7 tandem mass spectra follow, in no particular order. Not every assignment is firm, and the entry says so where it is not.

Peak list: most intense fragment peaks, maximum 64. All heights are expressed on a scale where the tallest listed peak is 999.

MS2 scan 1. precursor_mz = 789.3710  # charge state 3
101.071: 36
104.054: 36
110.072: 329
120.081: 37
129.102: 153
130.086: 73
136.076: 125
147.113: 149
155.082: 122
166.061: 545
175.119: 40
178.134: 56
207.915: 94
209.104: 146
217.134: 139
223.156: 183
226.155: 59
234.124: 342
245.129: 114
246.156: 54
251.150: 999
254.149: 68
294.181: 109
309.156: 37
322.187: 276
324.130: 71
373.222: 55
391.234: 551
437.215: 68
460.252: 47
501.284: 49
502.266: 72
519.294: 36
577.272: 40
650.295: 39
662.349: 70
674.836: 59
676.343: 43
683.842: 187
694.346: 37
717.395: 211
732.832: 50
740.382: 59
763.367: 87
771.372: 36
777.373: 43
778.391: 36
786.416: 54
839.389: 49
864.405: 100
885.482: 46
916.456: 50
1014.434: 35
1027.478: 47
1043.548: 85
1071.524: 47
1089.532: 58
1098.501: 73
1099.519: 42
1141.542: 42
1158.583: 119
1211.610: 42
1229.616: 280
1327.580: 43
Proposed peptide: KAS[Phospho]TTISGGMPGVAYSDTTSPTR at M+1 (confidence 0.25); else KASTT[Phospho]ISGGMPGVAYSDTTSPTR at M+1 (confidence 0.25); else KASTTIS[Phospho]GGMPGVAYSDTTSPTR at M+1 (confidence 0.20); else KAST[Phospho]TISGGMPGVAYSDTTSPTR at M+1 (confidence 0.15)
The fragments leave the site open.
From protein: Uncharacterized protein (NCU01846, V5IPE0)
Residues: 275-297
Labelled peaks, taking the likeliest candidate:
101.071: 36 <?>
104.054: 36 <imm M>
110.072: 329 <?>
120.081: 37 <?>
129.102: 153 <?>
130.086: 73 <?>
136.076: 125 <imm Y>
147.113: 149 <?>
155.082: 122 <?>
166.061: 545 <?>
175.119: 40 <y_1>
178.134: 56 <?>
207.915: 94 <?>
209.104: 146 <?>
217.134: 139 <?>
223.156: 183 <?>
226.155: 59 <?>
234.124: 342 <?>
245.129: 114 <?>
246.156: 54 <?>
251.150: 999 <?>
254.149: 68 <?>
294.181: 109 <?>
309.156: 37 <?>
322.187: 276 <?>
324.130: 71 <?>
373.222: 55 <y_3>
391.234: 551 <?>
437.215: 68 <?>
460.252: 47 <y_4>
501.284: 49 <?>
502.266: 72 <?>
519.294: 36 <?>
577.272: 40 <?>
650.295: 39 <?>
662.349: 70 <y_6>
674.836: 59 <?>
676.343: 43 <?>
683.842: 187 <?>
694.346: 37 <?>
717.395: 211 <?>
732.832: 50 <?>
740.382: 59 <?>
763.367: 87 <?>
771.372: 36 <?>
777.373: 43 <y_7>
778.391: 36 <?>
786.416: 54 <?>
839.389: 49 <?>
864.405: 100 <y_8>
885.482: 46 <?>
916.456: 50 <b_10-H3PO4>
1014.434: 35 <b_10>
1027.478: 47 <y_9>
1043.548: 85 <?>
1071.524: 47 <?>
1089.532: 58 <?>
1098.501: 73 <y_10>
1099.519: 42 <?>
1141.542: 42 <?>
1158.583: 119 <?>
1211.610: 42 <?>
1229.616: 280 <?>
1327.580: 43 <?>

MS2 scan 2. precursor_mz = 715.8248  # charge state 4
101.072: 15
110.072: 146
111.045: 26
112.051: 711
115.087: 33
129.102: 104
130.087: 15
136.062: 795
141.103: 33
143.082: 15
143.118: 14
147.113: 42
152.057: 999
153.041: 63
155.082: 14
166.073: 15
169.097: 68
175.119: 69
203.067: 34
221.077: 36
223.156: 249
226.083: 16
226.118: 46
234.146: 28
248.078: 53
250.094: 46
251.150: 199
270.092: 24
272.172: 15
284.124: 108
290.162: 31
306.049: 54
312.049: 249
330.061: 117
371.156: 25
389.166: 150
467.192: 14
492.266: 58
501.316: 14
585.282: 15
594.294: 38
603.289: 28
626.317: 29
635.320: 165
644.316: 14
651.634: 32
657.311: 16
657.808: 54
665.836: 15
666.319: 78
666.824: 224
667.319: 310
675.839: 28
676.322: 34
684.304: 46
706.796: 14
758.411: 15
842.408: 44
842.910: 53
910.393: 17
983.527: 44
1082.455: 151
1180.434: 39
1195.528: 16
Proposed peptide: none found

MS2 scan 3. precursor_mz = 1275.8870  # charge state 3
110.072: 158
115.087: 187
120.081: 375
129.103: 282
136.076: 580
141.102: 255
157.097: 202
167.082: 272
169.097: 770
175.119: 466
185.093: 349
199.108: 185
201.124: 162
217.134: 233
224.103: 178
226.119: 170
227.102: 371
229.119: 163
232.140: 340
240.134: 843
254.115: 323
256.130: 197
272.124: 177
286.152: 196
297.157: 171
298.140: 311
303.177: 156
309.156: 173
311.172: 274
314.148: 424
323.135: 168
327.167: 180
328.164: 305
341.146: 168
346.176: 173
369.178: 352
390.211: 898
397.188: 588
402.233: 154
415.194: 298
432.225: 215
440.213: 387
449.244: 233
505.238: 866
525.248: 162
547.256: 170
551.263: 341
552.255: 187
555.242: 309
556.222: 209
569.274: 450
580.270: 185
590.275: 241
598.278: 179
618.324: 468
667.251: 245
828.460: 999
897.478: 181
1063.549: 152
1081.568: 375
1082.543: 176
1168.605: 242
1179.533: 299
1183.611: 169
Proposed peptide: ATS[Phospho]PFTPTSPFSYGGYSPSSPAAGYSPSS[Phospho]PLLDSAGR at M+1 (confidence 0.40); else ATSPFT[Phospho]PTSPFSYGGYSPSSPAAGYSPSS[Phospho]PLLDSAGR at M+1 (confidence 0.25); else AT[Phospho]SPFTPTSPFSYGGYSPSSPAAGYSPSS[Phospho]PLLDSAGR at M+1 (confidence 0.05)
The fragments leave the site open.
Labelled peaks, taking the likeliest candidate:
110.072: 158 <?>
115.087: 187 <?>
120.081: 375 <imm F>
129.103: 282 <?>
136.076: 580 <imm Y>
141.102: 255 <?>
157.097: 202 <?>
167.082: 272 <?>
169.097: 770 <?>
175.119: 466 <y_1>
185.093: 349 <?>
199.108: 185 <?>
201.124: 162 <?>
217.134: 233 <?>
224.103: 178 <?>
226.119: 170 <?>
227.102: 371 <?>
229.119: 163 <?>
232.140: 340 <y_2>
240.134: 843 <int. PAA>
254.115: 323 <int. SPS-H2O>
256.130: 197 <int. SPA>
272.124: 177 <int. SPS>
286.152: 196 <y_3-NH3>
297.157: 171 <int. PAAG>
298.140: 311 <?>
303.177: 156 <y_3>
309.156: 173 <?>
311.172: 274 <?>
314.148: 424 <?>
323.135: 168 <?>
327.167: 180 <int. SPAA>
328.164: 305 <int. PFT-H2O>
341.146: 168 <?>
346.176: 173 <int. PFT>
369.178: 352 <int. PSSP>
390.211: 898 <y_4>
397.188: 588 <?>
402.233: 154 <?>
415.194: 298 <?>
432.225: 215 <?>
440.213: 387 <int. PSSPA>
449.244: 233 <y_9-H3PO4²⁺>
505.238: 866 <y_5>
525.248: 162 <?>
547.256: 170 <int. PAAGYS>
551.263: 341 <?>
552.255: 187 <?>
555.242: 309 <?>
556.222: 209 <?>
569.274: 450 <?>
580.270: 185 <?>
590.275: 241 <y_11²⁺>
598.278: 179 <?>
618.324: 468 <y_6>
667.251: 245 <b_6-H2O>
828.460: 999 <y_8>
897.478: 181 <y_9-H3PO4>
1063.549: 152 <?>
1081.568: 375 <y_11-H3PO4>
1082.543: 176 <?>
1168.605: 242 <y_12-H3PO4>
1179.533: 299 <y_11>
1183.611: 169 <?>

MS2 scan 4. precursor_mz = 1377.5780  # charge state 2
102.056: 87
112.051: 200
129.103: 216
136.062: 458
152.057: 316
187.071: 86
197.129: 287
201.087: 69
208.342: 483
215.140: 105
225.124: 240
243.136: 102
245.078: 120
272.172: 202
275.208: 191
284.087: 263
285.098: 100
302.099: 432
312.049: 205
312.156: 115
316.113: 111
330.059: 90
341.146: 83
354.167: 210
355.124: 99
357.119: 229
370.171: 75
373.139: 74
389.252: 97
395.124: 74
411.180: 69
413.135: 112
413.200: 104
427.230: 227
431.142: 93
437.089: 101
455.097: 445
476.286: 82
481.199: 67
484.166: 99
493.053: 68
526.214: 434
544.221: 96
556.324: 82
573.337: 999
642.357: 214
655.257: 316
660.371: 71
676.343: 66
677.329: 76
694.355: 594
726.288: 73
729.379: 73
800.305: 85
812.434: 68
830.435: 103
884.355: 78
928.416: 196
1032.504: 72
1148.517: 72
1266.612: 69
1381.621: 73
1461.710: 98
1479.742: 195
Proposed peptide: ELEGDEAGTGTPVDT[Phospho]SSVTSS[Phospho]PSNKK at M+1 (confidence 0.25); else ELEGDEAGTGTPVDTS[Phospho]SVTSS[Phospho]PSNKK at M+1 (confidence 0.20); else ELEGDEAGTGTPVDTSS[Phospho]VTSS[Phospho]PSNKK at M+1 (confidence 0.15); else ELEGDEAGTGTPVDT[Phospho]SSVTS[Phospho]SPSNKK at M+1 (confidence 0.05)
The fragments leave the site open.
Labelled peaks, taking the likeliest candidate:
102.056: 87 <a_1>
112.051: 200 <?>
129.103: 216 <y_1-H2O>
136.062: 458 <?>
152.057: 316 <?>
187.071: 86 <?>
197.129: 287 <?>
201.087: 69 <?>
208.342: 483 <?>
215.140: 105 <a_2>
225.124: 240 <b_2-H2O>
243.136: 102 <b_2>
245.078: 120 <?>
272.172: 202 <?>
275.208: 191 <y_2>
284.087: 263 <int. EGD-H2O>
285.098: 100 <?>
302.099: 432 <int. EGD>
312.049: 205 <?>
312.156: 115 <int. PVD>
316.113: 111 <int. DEA>
330.059: 90 <?>
341.146: 83 <?>
354.167: 210 <b_3-H2O>
355.124: 99 <?>
357.119: 229 <?>
370.171: 75 <?>
373.139: 74 <int. GDEA>
389.252: 97 <y_3>
395.124: 74 <?>
411.180: 69 <?>
413.135: 112 <?>
413.200: 104 <?>
427.230: 227 <int. PSNK>
431.142: 93 <int. EGDE>
437.089: 101 <?>
455.097: 445 <?>
476.286: 82 <y_4>
481.199: 67 <?>
484.166: 99 <?>
493.053: 68 <?>
526.214: 434 <b_5-H2O>
544.221: 96 <b_5>
556.324: 82 <?>
573.337: 999 <y_5>
642.357: 214 <y_6-H3PO4>
655.257: 316 <b_6-H2O>
660.371: 71 <?>
676.343: 66 <?>
677.329: 76 <?>
694.355: 594 <?>
726.288: 73 <b_7-H2O>
729.379: 73 <?>
800.305: 85 <?>
812.434: 68 <?>
830.435: 103 <y_8-H3PO4>
884.355: 78 <b_9-H2O>
928.416: 196 <y_8>
1032.504: 72 <?>
1148.517: 72 <?>
1266.612: 69 <?>
1381.621: 73 <?>
1461.710: 98 <?>
1479.742: 195 <?>

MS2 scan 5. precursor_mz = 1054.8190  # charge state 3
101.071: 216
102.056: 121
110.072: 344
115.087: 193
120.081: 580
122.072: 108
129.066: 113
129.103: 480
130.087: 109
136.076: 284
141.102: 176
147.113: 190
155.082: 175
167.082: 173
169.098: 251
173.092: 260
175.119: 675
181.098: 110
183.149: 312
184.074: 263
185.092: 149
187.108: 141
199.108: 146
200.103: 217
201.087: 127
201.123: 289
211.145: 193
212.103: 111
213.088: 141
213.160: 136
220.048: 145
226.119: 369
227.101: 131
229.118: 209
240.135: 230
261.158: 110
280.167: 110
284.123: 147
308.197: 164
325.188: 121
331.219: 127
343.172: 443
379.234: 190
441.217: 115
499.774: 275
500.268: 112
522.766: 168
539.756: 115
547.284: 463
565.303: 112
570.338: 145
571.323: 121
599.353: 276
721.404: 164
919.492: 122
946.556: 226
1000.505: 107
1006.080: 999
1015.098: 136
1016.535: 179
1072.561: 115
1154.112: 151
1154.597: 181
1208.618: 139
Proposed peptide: M[Oxidation]NGDHWYLYITSPTSSLTPPRT[Phospho]PTSSR at M+1 (confidence 0.30); else M[Oxidation]NGDHWYLYITSPTSSLT[Phospho]PPRTPTSSR at M+1 (confidence 0.10); else M[Oxidation]NGDHWYLYITS[Phospho]PTSSLTPPRTPTSSR at M+1 (confidence 0.05)
The fragments leave the site open.
Labelled peaks, taking the likeliest candidate:
101.071: 216 <?>
102.056: 121 <?>
110.072: 344 <imm H>
115.087: 193 <?>
120.081: 580 <?>
122.072: 108 <?>
129.066: 113 <?>
129.103: 480 <?>
130.087: 109 <?>
136.076: 284 <imm Y>
141.102: 176 <?>
147.113: 190 <?>
155.082: 175 <?>
167.082: 173 <?>
169.098: 251 <?>
173.092: 260 <?>
175.119: 675 <y_1>
181.098: 110 <?>
183.149: 312 <?>
184.074: 263 <?>
185.092: 149 <?>
187.108: 141 <?>
199.108: 146 <?>
200.103: 217 <?>
201.087: 127 <?>
201.123: 289 <?>
211.145: 193 <?>
212.103: 111 <?>
213.088: 141 <?>
213.160: 136 <?>
220.048: 145 <?>
226.119: 369 <?>
227.101: 131 <?>
229.118: 209 <?>
240.135: 230 <?>
261.158: 110 <?>
280.167: 110 <?>
284.123: 147 <?>
308.197: 164 <?>
325.188: 121 <?>
331.219: 127 <?>
343.172: 443 <?>
379.234: 190 <?>
441.217: 115 <?>
499.774: 275 <?>
500.268: 112 <?>
522.766: 168 <?>
539.756: 115 <y_9²⁺>
547.284: 463 <y_5>
565.303: 112 <?>
570.338: 145 <?>
571.323: 121 <?>
599.353: 276 <?>
721.404: 164 <?>
919.492: 122 <?>
946.556: 226 <?>
1000.505: 107 <?>
1006.080: 999 <?>
1015.098: 136 <?>
1016.535: 179 <?>
1072.561: 115 <y_20-H3PO4²⁺>
1154.112: 151 <y_21-H3PO4²⁺>
1154.597: 181 <?>
1208.618: 139 <?>

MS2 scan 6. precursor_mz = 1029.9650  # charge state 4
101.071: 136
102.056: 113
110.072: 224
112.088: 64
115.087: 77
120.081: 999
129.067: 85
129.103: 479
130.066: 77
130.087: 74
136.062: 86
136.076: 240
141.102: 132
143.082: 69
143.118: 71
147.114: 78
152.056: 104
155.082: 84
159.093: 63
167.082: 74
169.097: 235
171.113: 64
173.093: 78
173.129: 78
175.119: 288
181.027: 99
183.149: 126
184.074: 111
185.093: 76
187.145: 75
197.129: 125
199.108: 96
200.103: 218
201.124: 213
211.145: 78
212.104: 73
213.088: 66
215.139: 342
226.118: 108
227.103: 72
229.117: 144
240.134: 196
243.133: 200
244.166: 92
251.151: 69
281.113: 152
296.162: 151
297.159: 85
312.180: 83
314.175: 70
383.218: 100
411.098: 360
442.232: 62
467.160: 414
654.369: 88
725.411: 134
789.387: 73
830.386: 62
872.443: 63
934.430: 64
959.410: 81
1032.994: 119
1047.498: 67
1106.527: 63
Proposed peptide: EIAQPTGDKTAAQFSVS[Phospho]PSTFQS[Phospho]PISSSSFM[Oxidation]ASALAHR at M+1 (confidence 0.15); else EIAQPT[Phospho]GDKTAAQFSVS[Phospho]PSTFQSPISSSSFM[Oxidation]ASALAHR at M+1 (confidence 0.05); else EIAQPTGDKT[Phospho]AAQFSVS[Phospho]PSTFQSPISSSSFM[Oxidation]ASALAHR at M+1 (confidence 0.05); else EIAQPT[Phospho]GDKTAAQFSVSPSTFQS[Phospho]PISSSSFM[Oxidation]ASALAHR at M+1 (confidence 0.05)
The fragments leave the site open.
Labelled peaks, taking the likeliest candidate:
101.071: 136 <imm Q>
102.056: 113 <a_1>
110.072: 224 <imm H>
112.088: 64 <imm R-NH3>
115.087: 77 <?>
120.081: 999 <imm F>
129.067: 85 <?>
129.103: 479 <?>
130.066: 77 <?>
130.087: 74 <?>
136.062: 86 <?>
136.076: 240 <?>
141.102: 132 <?>
143.082: 69 <?>
143.118: 71 <?>
147.114: 78 <?>
152.056: 104 <?>
155.082: 84 <?>
159.093: 63 <?>
167.082: 74 <?>
169.097: 235 <?>
171.113: 64 <?>
173.093: 78 <?>
173.129: 78 <?>
175.119: 288 <y_1>
181.027: 99 <?>
183.149: 126 <?>
184.074: 111 <?>
185.093: 76 <?>
187.145: 75 <?>
197.129: 125 <?>
199.108: 96 <?>
200.103: 218 <?>
201.124: 213 <?>
211.145: 78 <?>
212.104: 73 <?>
213.088: 66 <?>
215.139: 342 <a_2>
226.118: 108 <?>
227.103: 72 <?>
229.117: 144 <?>
240.134: 196 <?>
243.133: 200 <b_2>
244.166: 92 <?>
251.151: 69 <?>
281.113: 152 <?>
296.162: 151 <b_3-H2O>
297.159: 85 <int. AQP>
312.180: 83 <y_2>
314.175: 70 <b_3>
383.218: 100 <y_3>
411.098: 360 <?>
442.232: 62 <b_4>
467.160: 414 <?>
654.369: 88 <y_6>
725.411: 134 <y_7>
789.387: 73 <y_15²⁺>
830.386: 62 <?>
872.443: 63 <y_8>
934.430: 64 <?>
959.410: 81 <?>
1032.994: 119 <?>
1047.498: 67 <?>
1106.527: 63 <y_10>

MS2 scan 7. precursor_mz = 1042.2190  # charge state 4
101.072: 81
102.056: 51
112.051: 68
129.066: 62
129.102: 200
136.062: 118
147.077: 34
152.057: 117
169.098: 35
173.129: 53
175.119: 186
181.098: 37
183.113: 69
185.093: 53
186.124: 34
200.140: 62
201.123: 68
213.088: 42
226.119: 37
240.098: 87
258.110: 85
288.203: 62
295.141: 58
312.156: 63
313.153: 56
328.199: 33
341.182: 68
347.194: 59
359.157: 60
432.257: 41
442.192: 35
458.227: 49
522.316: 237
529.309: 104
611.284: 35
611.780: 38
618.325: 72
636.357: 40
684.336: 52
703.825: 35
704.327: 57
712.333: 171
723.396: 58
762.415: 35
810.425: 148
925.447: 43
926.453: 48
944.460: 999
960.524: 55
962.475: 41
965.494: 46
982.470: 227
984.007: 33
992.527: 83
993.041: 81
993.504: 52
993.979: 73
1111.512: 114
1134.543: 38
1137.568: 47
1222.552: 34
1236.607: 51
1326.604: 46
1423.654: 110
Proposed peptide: AKQGTES[Phospho]PALATSST[Phospho]PDKPASLAAGNEPSQEGDSSNPHIR at M+2 (confidence 0.25); else AKQGTES[Phospho]PALATSSTPDKPAS[Phospho]LAAGNEPSQEGDSSNPHIR at M+2 (confidence 0.15); else AKQGTES[Phospho]PALATSS[Phospho]TPDKPASLAAGNEPSQEGDSSNPHIR at M+2 (confidence 0.10); else AKQGTES[Phospho]PALATS[Phospho]STPDKPASLAAGNEPSQEGDSSNPHIR at M+2 (confidence 0.10)
The fragments leave the site open.
Labelled peaks, taking the likeliest candidate:
101.072: 81 <imm Q>
102.056: 51 <imm E>
112.051: 68 <?>
129.066: 62 <?>
129.102: 200 <?>
136.062: 118 <?>
147.077: 34 <?>
152.057: 117 <?>
169.098: 35 <?>
173.129: 53 <?>
175.119: 186 <y_1>
181.098: 37 <?>
183.113: 69 <b_2-NH3>
185.093: 53 <?>
186.124: 34 <?>
200.140: 62 <b_2>
201.123: 68 <?>
213.088: 42 <?>
226.119: 37 <?>
240.098: 87 <?>
258.110: 85 <?>
288.203: 62 <y_2>
295.141: 58 <int. PSQ-H2O>
312.156: 63 <?>
313.153: 56 <int. PSQ>
328.199: 33 <b_3>
341.182: 68 <int. PDK>
347.194: 59 <?>
359.157: 60 <?>
432.257: 41 <?>
442.192: 35 <int. EPSQ>
458.227: 49 <?>
522.316: 237 <y_4>
529.309: 104 <?>
611.284: 35 <y_11-H2O²⁺>
611.780: 38 <y_11-NH3²⁺>
618.325: 72 <?>
636.357: 40 <y_5>
684.336: 52 <b_7-H3PO4>
703.825: 35 <y_13-NH3²⁺>
704.327: 57 <y_13-NH3²⁺ M+1>
712.333: 171 <y_13²⁺>
723.396: 58 <y_6>
762.415: 35 <?>
810.425: 148 <y_7>
925.447: 43 <y_8>
926.453: 48 <y_8 M+1>
944.460: 999 <?>
960.524: 55 <?>
962.475: 41 <?>
965.494: 46 <?>
982.470: 227 <y_9>
984.007: 33 <?>
992.527: 83 <?>
993.041: 81 <?>
993.504: 52 <?>
993.979: 73 <?>
1111.512: 114 <y_10>
1134.543: 38 <?>
1137.568: 47 <?>
1222.552: 34 <y_11-NH3>
1236.607: 51 <?>
1326.604: 46 <y_12>
1423.654: 110 <y_13>

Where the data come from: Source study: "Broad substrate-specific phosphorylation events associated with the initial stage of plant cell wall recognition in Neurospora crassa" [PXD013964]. The sample originates from Neurospora crassa. Sample details: strain: FGSC 2489; genotype: wild type; medium: Vogel's salts, pre-grown on 2% sucrose; treatment: D-galacturonic acid + L-rhamnose; dose: 1 mM each; time: 2 minute; extract: IMAC phosphopeptide enrichment. Digestion protease: trypsin. The data come from Q Exactive.